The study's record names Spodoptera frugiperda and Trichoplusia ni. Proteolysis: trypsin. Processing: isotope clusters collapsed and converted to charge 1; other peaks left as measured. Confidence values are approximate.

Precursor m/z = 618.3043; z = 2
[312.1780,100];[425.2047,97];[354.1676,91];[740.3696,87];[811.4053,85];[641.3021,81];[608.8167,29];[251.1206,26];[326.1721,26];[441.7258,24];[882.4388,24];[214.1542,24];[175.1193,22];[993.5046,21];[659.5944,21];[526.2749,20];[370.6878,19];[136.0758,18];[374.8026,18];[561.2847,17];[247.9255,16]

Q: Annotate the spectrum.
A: y1 175.1193, y2 312.1780, a3 326.1721, b3 354.1676, y6++ 370.6878, b4 425.2047, y8++ 441.7258, y4 526.2749, y5 641.3021, y6 740.3696, y7 811.4053, y8 882.4388

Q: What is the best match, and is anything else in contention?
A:
* [-17.0265]-QEIAAVDVDHR [99%]

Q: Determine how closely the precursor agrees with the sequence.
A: That is an error of -0.1 ppm, since the calculated m/z is 618.3044.